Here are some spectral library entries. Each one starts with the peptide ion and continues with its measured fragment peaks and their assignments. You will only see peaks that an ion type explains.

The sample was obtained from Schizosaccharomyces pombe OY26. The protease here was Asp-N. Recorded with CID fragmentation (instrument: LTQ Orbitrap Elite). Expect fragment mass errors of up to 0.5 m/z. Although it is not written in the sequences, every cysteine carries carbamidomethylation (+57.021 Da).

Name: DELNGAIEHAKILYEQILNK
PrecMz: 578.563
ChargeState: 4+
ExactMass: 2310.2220
mz_array: [689.98, 652.27, 614.21, 646.54, 245.00, 920.83, 216.99, 856.79, 907.48, 487.35, 744.37, 977.70, 261.12, 908.53]
intensity_array: [100, 49, 15, 11, 10, 6, 6, 6, 3, 2, 2, 2, 2, 2]
annotation: ["y18+++", "y17+++", "y16+++", "b12++", "b2", "y16++", "a2", "y14++", "y7", "y4", "y6", "y17++", "y2", "y7 iso1"]
Confidence: confident